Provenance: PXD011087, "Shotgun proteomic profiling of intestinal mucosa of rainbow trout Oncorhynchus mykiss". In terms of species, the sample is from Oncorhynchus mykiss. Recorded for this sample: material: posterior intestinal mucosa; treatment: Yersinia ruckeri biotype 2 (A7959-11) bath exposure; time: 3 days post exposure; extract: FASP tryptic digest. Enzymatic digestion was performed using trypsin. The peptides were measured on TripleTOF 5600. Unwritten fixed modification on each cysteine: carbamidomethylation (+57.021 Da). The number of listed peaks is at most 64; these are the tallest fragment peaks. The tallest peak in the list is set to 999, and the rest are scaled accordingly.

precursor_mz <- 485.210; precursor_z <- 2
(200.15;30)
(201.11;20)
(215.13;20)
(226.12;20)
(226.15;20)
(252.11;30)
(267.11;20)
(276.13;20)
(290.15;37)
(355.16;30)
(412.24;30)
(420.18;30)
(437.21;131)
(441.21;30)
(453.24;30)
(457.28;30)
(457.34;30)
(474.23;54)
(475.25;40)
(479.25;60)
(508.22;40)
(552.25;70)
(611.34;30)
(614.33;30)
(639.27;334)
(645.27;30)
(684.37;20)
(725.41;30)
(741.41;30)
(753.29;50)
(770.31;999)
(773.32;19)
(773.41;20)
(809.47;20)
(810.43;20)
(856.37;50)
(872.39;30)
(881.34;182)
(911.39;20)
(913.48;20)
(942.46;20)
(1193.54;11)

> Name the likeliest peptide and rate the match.
AQMSDFDR
Assignment confidence: 99%

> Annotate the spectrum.
290.15 (y2), 420.18 (y3-NH3), 437.21 (y3), 552.25 (y4), 639.27 (y5), 753.29 (y6-NH3), 770.31 (y6), 881.34 (y7-NH3)

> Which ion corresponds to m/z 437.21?
m/z 437.21 is y3: the last 3 residues (FDR), charge 1+.